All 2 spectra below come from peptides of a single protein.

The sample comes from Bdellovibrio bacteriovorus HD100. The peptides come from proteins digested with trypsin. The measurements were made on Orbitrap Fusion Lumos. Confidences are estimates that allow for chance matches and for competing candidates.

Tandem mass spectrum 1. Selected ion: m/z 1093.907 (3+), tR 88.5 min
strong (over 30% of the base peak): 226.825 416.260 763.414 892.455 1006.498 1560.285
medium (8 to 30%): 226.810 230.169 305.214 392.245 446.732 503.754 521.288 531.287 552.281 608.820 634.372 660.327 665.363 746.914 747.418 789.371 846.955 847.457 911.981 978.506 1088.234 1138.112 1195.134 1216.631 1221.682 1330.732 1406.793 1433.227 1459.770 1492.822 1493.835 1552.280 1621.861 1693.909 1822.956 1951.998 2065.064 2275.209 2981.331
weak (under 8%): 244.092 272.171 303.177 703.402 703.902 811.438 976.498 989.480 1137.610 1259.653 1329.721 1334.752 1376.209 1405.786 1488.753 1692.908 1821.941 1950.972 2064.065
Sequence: [TMTpro]-SELEENPILEEAESALK[TMTpro]EEDLQR
Assignment confidence: 0.99
What each peak is:
244.092: internal EN
303.177: y2
305.214: intact tag
392.245: b1
416.260: y3
521.288: b2
531.287: y4
634.372: b3
660.327: y5
703.402: y9^2
703.902: y9^2 M+1
746.914: y10^2
747.418: y10^2 M+1
763.414: b4
789.371: y6
811.438: y11^2
846.955: y12^2
847.457: y12^2 M+1
892.455: b5
978.506: a6
989.480: b6-17
1006.498: b6
1088.234: p-17^3
1137.610: y17^2
1216.631: b8
1221.682: y7
1329.721: b9
1330.732: b9 M+1
1334.752: y8
1405.786: y9
1492.822: y10
1493.835: y10 M+1
1621.861: y11
1692.908: y12
1693.909: y12 M+1
1821.941: y13
1822.956: y13 M+1
1950.972: y14
2064.065: y15
2065.064: y15 M+1

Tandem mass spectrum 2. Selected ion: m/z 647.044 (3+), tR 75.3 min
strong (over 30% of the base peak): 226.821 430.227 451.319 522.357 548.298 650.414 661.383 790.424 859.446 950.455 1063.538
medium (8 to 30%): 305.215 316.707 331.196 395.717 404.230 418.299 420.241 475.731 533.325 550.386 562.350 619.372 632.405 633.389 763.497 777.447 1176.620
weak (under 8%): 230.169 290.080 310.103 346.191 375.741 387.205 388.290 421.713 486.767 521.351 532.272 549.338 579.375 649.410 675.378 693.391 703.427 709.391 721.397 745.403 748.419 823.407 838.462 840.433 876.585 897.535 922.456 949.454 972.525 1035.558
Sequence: [TMTpro]-DLQEC[Carbamidomethyl]LLIQAK[TMTpro]
Assignment confidence: 0.99
What each peak is:
290.080: internal EC[Carbamidomethyl]
305.215: intact tag
387.205: internal C[Carbamidomethyl]LL
420.241: b1
451.319: y1
522.357: y2
533.325: b2
632.405: y3-18
633.389: a3
650.414: y3
661.383: b3
763.497: y4
790.424: b4
876.585: y5
922.456: a5
950.455: b5
1063.538: b6
1176.620: b7

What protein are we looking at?
RNA polymerase sigma-54 factor (rpoN, Q6MPK9).

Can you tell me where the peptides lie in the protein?
SELEENPILEEAESALKEEDLQR (39-61), DLQECLLIQAK (196-206).

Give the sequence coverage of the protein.
7% of the protein: 34 of 478 residues.